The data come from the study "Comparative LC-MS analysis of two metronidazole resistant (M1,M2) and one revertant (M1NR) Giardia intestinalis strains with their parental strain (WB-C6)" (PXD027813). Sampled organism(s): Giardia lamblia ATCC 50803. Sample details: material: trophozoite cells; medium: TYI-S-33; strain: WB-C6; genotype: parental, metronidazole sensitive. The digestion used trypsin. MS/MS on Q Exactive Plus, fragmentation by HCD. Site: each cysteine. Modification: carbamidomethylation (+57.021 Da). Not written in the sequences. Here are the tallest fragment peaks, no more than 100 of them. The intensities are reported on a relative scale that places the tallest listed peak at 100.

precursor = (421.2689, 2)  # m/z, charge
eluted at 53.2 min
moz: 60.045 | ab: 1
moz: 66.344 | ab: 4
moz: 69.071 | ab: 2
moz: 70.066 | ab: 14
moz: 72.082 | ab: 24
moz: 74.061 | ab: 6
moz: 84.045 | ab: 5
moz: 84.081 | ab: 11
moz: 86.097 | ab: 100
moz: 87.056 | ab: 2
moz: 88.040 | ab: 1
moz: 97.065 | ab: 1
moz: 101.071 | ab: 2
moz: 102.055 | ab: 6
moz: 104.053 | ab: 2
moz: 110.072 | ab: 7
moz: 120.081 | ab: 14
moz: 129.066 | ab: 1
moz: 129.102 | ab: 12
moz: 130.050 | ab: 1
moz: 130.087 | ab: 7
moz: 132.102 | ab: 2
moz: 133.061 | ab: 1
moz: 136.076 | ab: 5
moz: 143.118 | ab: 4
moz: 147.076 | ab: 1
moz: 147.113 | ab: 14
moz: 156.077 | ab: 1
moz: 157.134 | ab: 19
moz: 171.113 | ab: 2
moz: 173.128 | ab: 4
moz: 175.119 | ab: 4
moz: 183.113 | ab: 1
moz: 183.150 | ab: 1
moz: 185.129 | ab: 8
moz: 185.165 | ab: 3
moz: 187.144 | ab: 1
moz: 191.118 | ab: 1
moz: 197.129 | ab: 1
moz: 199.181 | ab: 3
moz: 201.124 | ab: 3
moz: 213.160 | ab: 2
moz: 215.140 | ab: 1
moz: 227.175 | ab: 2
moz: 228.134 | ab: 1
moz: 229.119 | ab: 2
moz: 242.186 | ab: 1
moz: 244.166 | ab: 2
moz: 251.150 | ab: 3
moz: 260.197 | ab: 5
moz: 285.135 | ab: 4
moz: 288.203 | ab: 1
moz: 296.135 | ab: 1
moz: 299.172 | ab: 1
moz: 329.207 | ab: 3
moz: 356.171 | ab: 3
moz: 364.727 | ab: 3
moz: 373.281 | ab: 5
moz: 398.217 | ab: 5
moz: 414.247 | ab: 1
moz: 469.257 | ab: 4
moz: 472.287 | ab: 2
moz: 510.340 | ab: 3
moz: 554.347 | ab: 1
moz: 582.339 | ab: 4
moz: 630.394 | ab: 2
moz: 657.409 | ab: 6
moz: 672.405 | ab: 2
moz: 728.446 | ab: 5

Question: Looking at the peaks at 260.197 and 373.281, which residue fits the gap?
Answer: A residue mass of 113.084, that of leucine or isoleucine (L/I), matches the observed gap of 113.084.

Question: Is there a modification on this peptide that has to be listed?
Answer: Modifications to report: none.

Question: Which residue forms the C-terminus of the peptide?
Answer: K = lysine.

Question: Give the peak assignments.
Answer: 147.113 is y1 +K, 260.197 is y2 +L, 373.281 is y3 +L, 510.340 is y4 +H, 657.409 is y5 +F, 329.207 is y5++, 728.446 is y6 +A, 364.727 is y6++, 185.129 is b2 +LA, 469.257 is b4 +FH, 582.339 is b5 +L, 129.102 is y1-H2O, 130.087 is y1-NH3, 242.186 is y2-H2O, 157.134 is a2, 554.347 is a5, 199.181 is internal LL-CO, 227.175 is internal LL, 251.150 is internal HL, 285.135 is internal FH, 356.171 is internal AFH, 398.217 is internal FHL, 84.081 is immonium K-NH3, 86.097 is immonium L/I, 110.072 is immonium H, 120.081 is immonium F

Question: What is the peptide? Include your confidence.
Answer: LAFHLLK
ID confidence: almost certain, 99%

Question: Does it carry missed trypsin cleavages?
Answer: Missed sites: 0.

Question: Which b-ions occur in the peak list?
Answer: b2, b4 and b5.